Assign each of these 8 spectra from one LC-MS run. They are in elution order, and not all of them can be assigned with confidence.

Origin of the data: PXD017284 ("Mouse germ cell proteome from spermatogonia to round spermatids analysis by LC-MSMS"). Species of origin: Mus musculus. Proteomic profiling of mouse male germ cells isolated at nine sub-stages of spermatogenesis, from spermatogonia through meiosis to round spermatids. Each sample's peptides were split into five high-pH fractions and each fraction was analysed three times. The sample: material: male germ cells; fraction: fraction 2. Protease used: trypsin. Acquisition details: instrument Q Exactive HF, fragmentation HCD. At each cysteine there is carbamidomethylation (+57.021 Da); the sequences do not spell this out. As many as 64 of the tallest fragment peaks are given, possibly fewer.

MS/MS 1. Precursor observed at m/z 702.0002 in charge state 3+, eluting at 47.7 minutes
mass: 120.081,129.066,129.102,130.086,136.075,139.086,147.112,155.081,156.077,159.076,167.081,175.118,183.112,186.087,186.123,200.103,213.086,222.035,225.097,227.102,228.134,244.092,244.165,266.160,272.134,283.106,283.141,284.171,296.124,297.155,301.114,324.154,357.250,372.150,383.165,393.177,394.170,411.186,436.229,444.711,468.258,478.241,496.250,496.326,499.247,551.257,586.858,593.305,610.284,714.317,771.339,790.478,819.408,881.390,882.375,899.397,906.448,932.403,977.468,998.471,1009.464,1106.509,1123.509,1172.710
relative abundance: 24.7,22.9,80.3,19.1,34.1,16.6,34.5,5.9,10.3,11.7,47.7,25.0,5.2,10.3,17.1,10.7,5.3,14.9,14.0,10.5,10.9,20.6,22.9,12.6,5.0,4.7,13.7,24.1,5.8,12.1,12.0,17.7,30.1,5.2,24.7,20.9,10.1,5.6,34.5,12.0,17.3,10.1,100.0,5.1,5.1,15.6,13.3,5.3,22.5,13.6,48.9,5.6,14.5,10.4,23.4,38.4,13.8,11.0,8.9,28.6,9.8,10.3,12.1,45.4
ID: HSSALPPESAQVQGYDFNR with an M+1 precursor (confidence 0.98)
Monoisotopic mass: 2101.9817 Da
Protein match: Deoxyhypusine synthase (Dhps, Q3TXU5)
Position in protein: 20-38
Order not fixed by the main ion series: H1-S2, S3-A4, P7-A10, F17-N18
What each peak is:
120.08,F immonium
136.08,Y immonium
159.08,int. SA
175.12,y1
186.09,int. QG
200.10,int. AQ
225.10,b2
227.10,int. PE
228.13,int. QV
272.13,y2-NH3
297.16,b6²⁺
324.15,int. PPE
383.17,b4
411.19,int. PPES
436.23,y3
444.71,b9-H2O²⁺
468.26,a5
478.24,b5-H2O
496.25,b5
551.26,y4
593.31,b6
610.28,int. PPESAQ
714.32,y5
771.34,y6
881.39,y7-H2O
882.38,y7-NH3
899.40,y7
977.47,b10
998.47,y8

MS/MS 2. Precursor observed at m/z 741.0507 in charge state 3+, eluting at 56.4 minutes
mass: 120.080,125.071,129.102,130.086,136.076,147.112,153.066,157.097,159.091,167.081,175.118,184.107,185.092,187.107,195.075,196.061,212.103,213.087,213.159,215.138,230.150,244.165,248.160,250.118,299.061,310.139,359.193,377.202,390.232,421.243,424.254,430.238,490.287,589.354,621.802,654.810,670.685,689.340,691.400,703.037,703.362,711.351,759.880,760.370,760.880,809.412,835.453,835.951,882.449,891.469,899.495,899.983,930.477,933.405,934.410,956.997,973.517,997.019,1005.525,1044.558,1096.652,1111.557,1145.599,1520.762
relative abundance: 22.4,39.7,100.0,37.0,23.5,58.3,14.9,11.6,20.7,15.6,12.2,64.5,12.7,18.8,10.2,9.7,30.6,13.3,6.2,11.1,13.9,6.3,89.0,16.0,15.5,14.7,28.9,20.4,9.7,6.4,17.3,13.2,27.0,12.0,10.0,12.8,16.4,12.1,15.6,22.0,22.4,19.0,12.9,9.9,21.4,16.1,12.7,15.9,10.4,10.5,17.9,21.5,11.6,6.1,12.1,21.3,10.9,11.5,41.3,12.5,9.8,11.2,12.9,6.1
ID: NPPNQSSN(deam)ERPPSLLVIETK (confidence 0.75) / NPPN(deam)QSSNERPPSLLVIETK (confidence 0.20)
Protein match: U2 snRNP-associated SURP motif-containing protein (U2surp, Q6NV83)
Position in protein: 169-188
What each peak is, assuming the first:
129.10,y1-H2O
130.09,y1-NH3
147.11,y1
157.10,int. PS-CO
167.08,int. PS-H2O
184.11,a2
185.09,int. PS
195.08,b2-NH3
212.10,b2
213.16,int. LV
230.15,y2-H2O
248.16,y2
359.19,y3-H2O
377.20,y3
490.29,y4
589.35,y5
670.69,y18³⁺
691.40,y12²⁺
703.04,y19³⁺
760.37,b14²⁺
835.95,y15²⁺
891.47,y16-NH3²⁺
899.98,y16²⁺
957.00,y17²⁺
997.02,y18-NH3²⁺
1005.53,y18²⁺
1096.65,y10

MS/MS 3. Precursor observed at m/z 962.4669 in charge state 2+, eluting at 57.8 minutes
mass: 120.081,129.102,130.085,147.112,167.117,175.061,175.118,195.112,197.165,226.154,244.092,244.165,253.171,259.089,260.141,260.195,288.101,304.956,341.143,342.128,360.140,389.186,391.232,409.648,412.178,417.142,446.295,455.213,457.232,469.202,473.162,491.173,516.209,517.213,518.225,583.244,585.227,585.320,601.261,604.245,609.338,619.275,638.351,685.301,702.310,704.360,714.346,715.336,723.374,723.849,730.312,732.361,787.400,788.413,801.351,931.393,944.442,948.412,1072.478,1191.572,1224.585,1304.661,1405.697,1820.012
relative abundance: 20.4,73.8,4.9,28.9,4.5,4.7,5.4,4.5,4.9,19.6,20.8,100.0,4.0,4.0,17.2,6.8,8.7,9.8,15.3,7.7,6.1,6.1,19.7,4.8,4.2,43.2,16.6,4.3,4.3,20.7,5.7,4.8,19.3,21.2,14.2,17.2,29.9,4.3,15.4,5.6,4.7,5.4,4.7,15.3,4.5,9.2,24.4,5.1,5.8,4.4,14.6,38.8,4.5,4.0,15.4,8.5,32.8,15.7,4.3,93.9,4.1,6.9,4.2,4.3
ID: KMEETIPDQQNFAFPK with an M+1 precursor (confidence 0.99)
Monoisotopic mass: 1921.9244 Da
Protein match: Meiosis-specific coiled-coil domain-containing protein MEIOC (Meioc, A2AG06)
Position in protein: 386-401
Order not fixed by the main ion series: K1-M2, P7-D8, F12-A13
What each peak is:
120.08,F immonium
129.10,y1-H2O
130.09,y1-NH3
147.11,y1
226.15,y2-H2O
244.09,int. DQ
244.17,y2
259.09,int. EE
260.14,b2
341.14,int. PDQ
342.13,int. EET-H2O
360.14,int. EET
389.19,b3
391.23,y3
469.20,int. PDQQ
518.23,b4
583.24,int. PDQQN
601.26,b5-H2O
609.34,y5
619.28,b5
704.36,a6
714.35,b6-H2O
715.34,b6-NH3
723.37,y6
730.31,int. PDQQNF
732.36,b6
944.44,b8
1072.48,b9
1191.57,y10
1304.66,y11
1405.70,y12

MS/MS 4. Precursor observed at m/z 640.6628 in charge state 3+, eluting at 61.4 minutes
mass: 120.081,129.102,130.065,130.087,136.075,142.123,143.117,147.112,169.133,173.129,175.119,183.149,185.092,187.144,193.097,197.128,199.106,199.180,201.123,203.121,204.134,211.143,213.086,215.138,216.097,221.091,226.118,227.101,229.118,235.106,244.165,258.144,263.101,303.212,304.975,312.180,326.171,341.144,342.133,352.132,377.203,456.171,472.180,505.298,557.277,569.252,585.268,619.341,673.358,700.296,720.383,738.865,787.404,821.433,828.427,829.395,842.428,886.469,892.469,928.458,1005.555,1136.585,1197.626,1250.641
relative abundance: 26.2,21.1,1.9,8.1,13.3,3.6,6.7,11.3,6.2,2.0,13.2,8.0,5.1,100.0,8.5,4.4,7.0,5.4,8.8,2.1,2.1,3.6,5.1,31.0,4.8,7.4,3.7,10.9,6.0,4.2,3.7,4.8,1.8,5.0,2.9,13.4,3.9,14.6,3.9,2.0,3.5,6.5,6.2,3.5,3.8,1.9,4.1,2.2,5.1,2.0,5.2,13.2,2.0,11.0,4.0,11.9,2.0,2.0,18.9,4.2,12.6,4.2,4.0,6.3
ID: TLIDPENMLATTNKTEK with an M+1 precursor (confidence 0.99)
Monoisotopic mass: 1917.9717 Da
Protein match: Serine/threonine-protein phosphatase 4 regulatory subunit 3B (Ppp4r3b, Q922R5)
Position in protein: 443-459
Order not fixed by the main ion series: T1-L2, I3-D4, P5-E6, T15-E16
What each peak is:
129.10,y1-H2O
130.09,y1-NH3
147.11,y1
185.09,int. DP-CO
187.14,a2
197.13,b2-H2O
199.11,int. PE-CO
201.12,int. ID-CO
213.09,int. DP
215.14,b2
216.10,int. TN
227.10,int. PE
229.12,int. ID
258.14,y2-H2O
326.17,int. IDP
341.14,int. PEN
377.20,y3
456.17,int. DPEN
505.30,y4
585.27,int. PENML
619.34,y5
720.38,y6
738.87,y13²⁺
821.43,y7
892.47,y8
1005.56,y9
1136.59,y10
1250.64,y11

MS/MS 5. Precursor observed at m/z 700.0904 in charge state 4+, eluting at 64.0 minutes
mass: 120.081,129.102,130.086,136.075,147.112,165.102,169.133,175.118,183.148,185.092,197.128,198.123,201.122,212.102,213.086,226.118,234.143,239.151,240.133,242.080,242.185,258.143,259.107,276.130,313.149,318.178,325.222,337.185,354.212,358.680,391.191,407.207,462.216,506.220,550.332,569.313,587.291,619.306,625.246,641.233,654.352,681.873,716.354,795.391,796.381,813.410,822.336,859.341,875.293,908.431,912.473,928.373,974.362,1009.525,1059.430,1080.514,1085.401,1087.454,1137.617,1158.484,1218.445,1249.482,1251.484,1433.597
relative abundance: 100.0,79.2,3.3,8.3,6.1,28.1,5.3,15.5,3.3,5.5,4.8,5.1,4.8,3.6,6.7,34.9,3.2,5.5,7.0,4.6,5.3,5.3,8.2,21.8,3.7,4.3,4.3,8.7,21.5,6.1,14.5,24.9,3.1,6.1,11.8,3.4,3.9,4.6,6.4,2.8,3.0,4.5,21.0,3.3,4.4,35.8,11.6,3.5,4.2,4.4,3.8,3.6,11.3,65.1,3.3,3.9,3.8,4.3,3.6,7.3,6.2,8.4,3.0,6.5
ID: FQVEDHCFADLAPQKPVPPLDTDR with an M+2 precursor (confidence 0.99)
Monoisotopic mass: 2794.3385 Da
Protein match: DNA polymerase delta subunit 2 (Pold2, O35654)
Position in protein: 171-194
Order not fixed by the main ion series: F1-Q2, V3-D10, L11-A12, P13-Q14, T22-D23
What each peak is:
120.08,F immonium
169.13,int. PV-CO
175.12,y1
197.13,int. PV
198.12,int. PQ-CO
226.12,int. PQ
259.11,b2-NH3
276.13,b2
325.22,int. KPV
354.21,int. PQK
358.68,y6²⁺
391.19,y3
407.21,y7²⁺
506.22,y4
550.33,int. PQKPV
569.31,y10²⁺
619.31,y5
625.25,b10²⁺
681.87,y12²⁺
716.35,y6
795.39,y7-H2O
796.38,y7-NH3
813.41,y7
912.47,y8
1009.53,y9
1080.51,b19-NH3²⁺
1137.62,y10
1249.48,b10
1433.60,b12

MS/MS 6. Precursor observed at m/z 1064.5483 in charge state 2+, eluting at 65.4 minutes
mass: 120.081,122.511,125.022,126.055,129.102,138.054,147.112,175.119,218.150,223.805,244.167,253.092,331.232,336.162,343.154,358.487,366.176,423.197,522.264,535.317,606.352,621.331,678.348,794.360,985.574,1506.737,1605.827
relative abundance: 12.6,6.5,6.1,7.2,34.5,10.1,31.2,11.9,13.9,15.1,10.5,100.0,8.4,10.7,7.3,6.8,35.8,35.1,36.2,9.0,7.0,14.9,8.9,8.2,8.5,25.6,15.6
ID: DHLGVVGLEQQEGSAAGFIAK with an M+2 precursor (confidence 0.90)
Monoisotopic mass: 2125.0804 Da
Protein match: Centrosomal protein of 78 kDa (Cep78, Q6IRU7)
Position in protein: 635-655
Order not fixed by the main ion series: D1-H2, L8-A15, G17-F18
What each peak is:
120.08,F immonium
129.10,y1-H2O
147.11,y1
218.15,y2
253.09,b2
331.23,y3
366.18,b3
423.20,b4
522.26,b5
535.32,y5
606.35,y6
621.33,b6
678.35,b7

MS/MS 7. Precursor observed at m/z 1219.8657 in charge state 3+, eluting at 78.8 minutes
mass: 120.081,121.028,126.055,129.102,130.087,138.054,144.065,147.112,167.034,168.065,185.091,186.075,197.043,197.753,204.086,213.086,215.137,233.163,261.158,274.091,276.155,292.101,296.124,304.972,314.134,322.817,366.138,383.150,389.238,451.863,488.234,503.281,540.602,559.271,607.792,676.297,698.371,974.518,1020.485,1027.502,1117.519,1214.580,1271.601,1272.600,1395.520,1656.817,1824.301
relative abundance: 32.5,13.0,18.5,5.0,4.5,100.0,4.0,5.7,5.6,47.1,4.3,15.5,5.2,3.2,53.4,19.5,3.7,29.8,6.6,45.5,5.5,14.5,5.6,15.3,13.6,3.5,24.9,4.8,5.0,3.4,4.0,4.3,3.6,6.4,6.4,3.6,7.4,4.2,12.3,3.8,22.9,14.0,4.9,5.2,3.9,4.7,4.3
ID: LFPDTSFQEDEDYRDFEYSGPPPSAMMNLEK with an M+2 precursor (confidence 0.90)
Monoisotopic mass: 3654.5807 Da
Protein match: Regulation of nuclear pre-mRNA domain-containing protein 2 (Rprd2, Q6NXI6)
Position in protein: 840-870
Order not fixed by the main ion series: L1-F2, P3-S19, P23-M27
What each peak is:
120.08,F immonium
129.10,y1-H2O
130.09,y1-NH3
147.11,y1
233.16,a2
261.16,b2
276.16,y2
296.12,int. PDT-H2O
314.13,int. PDT
389.24,y3
503.28,y4
559.27,y10²⁺
607.79,y11²⁺
1020.49,y9
1117.52,y10
1214.58,y11
1271.60,y12
1272.60,y12 13C

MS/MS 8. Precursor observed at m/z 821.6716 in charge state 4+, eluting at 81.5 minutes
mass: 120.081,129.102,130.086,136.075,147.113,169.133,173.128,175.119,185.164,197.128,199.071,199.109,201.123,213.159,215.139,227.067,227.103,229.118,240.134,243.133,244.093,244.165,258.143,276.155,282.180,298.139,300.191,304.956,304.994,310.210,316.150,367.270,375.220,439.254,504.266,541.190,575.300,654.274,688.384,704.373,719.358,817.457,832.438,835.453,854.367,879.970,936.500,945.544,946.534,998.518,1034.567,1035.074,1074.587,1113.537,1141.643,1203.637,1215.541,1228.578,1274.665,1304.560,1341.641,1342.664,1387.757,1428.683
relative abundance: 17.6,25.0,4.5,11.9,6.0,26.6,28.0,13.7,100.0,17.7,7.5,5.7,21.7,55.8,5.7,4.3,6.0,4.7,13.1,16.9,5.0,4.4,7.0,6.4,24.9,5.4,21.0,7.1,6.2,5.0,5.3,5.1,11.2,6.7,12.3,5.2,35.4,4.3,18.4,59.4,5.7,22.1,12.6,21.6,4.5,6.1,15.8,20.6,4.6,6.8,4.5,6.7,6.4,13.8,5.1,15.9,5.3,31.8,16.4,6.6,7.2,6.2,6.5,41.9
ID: EDDQKPLTSSNPVLELELAEEKLPMTLSR with an M+1 precursor (confidence 0.90)
Monoisotopic mass: 3281.6701 Da
Protein match: Pre-mRNA-splicing factor 18 (Prpf18, Q8BM39)
Position in protein: 53-81
Order not fixed by the main ion series: E1-N11, P12-V13, E15-E17, P24-S28
What each peak is:
175.12,y1
227.07,b2-H2O
310.21,int. PVL
439.25,int. PVLE
704.37,y6
817.46,y7
879.97,y15²⁺
936.50,y16²⁺
945.54,y8
1034.57,y18²⁺
1035.07,y18²⁺ 13C
1074.59,y9
1203.64,y10
1215.54,b11
1274.67,y11
1387.76,y12